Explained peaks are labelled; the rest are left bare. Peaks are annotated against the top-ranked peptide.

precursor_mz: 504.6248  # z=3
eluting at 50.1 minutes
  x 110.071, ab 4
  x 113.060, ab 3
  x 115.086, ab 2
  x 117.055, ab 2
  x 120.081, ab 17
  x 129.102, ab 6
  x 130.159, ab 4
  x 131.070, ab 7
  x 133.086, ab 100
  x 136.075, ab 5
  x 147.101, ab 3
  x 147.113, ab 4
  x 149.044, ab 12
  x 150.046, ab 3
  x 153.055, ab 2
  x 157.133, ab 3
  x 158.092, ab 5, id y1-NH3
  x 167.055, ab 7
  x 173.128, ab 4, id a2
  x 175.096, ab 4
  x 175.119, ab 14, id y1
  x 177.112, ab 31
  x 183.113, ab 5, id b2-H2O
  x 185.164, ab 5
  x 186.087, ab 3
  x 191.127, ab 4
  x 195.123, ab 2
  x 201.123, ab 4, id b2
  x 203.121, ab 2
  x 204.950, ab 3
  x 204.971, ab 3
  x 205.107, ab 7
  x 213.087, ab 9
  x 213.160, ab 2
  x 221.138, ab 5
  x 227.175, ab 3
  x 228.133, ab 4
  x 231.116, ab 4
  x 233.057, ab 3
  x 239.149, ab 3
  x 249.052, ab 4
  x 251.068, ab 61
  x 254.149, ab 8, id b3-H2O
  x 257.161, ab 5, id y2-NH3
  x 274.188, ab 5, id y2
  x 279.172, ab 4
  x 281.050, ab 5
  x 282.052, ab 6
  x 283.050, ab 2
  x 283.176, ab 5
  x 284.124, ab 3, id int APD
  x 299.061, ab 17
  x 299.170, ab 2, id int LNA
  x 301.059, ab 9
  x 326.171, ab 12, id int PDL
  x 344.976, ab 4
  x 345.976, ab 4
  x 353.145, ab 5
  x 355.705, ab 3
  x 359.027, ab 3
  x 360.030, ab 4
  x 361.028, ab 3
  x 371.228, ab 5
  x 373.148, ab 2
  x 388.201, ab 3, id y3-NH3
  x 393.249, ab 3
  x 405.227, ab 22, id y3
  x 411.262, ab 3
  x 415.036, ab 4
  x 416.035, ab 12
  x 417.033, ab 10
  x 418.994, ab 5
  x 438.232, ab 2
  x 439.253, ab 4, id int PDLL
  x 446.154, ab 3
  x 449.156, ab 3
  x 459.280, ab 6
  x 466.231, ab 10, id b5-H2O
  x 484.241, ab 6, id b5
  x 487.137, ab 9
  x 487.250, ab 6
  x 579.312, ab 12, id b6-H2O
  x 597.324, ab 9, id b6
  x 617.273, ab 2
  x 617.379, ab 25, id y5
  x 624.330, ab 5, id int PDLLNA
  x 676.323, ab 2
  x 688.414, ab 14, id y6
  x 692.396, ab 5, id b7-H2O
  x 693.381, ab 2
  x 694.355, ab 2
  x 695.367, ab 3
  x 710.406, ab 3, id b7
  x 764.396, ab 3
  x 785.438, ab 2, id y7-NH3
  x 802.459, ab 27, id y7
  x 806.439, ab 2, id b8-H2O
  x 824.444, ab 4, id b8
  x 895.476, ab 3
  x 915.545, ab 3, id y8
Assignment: ISAPDLLNALVMVR
Match confidence: 0.99
Chemical formula: C67H118N18O19S | Precursor mass error: -1.0 ppm | Order not fixed by the main ion series: I1-S2, A3-D5, L10-V11

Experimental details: enzyme=trypsin. Mass spectrometer Orbitrap Fusion, fragmentation HCD.